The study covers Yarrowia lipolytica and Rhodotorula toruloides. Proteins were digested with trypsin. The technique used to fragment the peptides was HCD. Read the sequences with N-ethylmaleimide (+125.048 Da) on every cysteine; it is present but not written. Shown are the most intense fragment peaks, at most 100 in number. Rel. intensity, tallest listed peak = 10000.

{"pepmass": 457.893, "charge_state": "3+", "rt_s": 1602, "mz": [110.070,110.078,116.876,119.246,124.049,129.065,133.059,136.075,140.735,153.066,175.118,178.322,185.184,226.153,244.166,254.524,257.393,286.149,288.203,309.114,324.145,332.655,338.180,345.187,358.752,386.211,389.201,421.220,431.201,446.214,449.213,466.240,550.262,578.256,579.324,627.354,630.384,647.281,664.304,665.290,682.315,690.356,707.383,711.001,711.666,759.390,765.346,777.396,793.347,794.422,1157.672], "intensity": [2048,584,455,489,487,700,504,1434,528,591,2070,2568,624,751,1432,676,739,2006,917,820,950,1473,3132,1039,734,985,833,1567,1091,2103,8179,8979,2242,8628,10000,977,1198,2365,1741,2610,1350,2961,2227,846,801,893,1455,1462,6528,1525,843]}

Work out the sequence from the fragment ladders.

The neutral mass of the precursor (m/z 457.893, 3+) is 1370.657 Da.

The y-ion series, read from the C-terminus, with a start of 19.018 (water plus a proton):
y1 175.118: +156.100 = R
y2 338.180: +163.062 = Y
y3 466.240: +128.060 = Q
y4 579.324: +113.084 = L/I
y5 707.383: +128.059 = Q
y6 794.422: +87.039 = S
Spacing between the final y ion and MH+: 577.24 = an unassigned stretch

In the b series, reading runs from the N-terminus and begins at a proton (1.007):
b2 286.149: +285.142 = a gap (could be E + R, or V + W, in either order)
b3 449.213: +163.064 = Y
b4 578.256: +129.043 = E
b5 665.290: +87.034 = S
b6 793.347: +128.057 = Q

That gives [gap 285.142]YESQLQYR; these steps do not settle the rest. L is written for L/I.

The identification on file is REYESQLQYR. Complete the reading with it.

285.142: RE, 285.144 by calculation
Total: 1370.658 Da calculated, 1370.657 Da from the precursor.

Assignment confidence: 0.99
Fragment ions: 136.075 Y immonium | 175.118 y1 | 286.149 b2 | 324.145 b5-H2O 2+ | 338.180 y2 | 389.201 y6-NH3 2+ | 421.220 a3 | 431.201 b3-H2O | 449.213 b3 | 466.240 y3 | 550.262 a4 | 578.256 b4 | 579.324 y4 | 647.281 b5-H2O | 665.290 b5 | 690.356 y5-NH3 | 707.383 y5 | 793.347 b6 | 794.422 y6